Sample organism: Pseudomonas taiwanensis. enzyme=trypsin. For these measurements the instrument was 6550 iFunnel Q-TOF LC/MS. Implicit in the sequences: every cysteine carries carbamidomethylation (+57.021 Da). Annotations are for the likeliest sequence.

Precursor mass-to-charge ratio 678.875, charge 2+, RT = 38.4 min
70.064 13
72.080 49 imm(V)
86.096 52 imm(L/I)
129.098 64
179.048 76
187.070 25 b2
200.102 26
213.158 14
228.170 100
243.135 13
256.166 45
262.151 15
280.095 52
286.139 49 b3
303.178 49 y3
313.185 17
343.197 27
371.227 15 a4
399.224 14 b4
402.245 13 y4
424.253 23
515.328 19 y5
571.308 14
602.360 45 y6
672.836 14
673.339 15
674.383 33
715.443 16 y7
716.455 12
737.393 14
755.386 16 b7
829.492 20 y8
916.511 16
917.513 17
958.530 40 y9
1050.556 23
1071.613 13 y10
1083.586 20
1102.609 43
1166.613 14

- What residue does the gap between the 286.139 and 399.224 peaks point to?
  Between the peaks lies a gap of 113.085, matching leucine or isoleucine (L/I), for which the residue mass is 113.084.

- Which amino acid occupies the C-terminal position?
  R, arginine.

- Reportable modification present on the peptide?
  None.

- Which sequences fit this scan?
  GEVIENLSLVGAR [99%]

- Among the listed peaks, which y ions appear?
  y3, y4, y5, y6, y7, y8, y9 and y10.

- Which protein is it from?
  Glutathione hydrolase proenzyme (ggt, A0ABR6VB69), residues 110 to 122.

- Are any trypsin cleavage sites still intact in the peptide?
  No missed sites.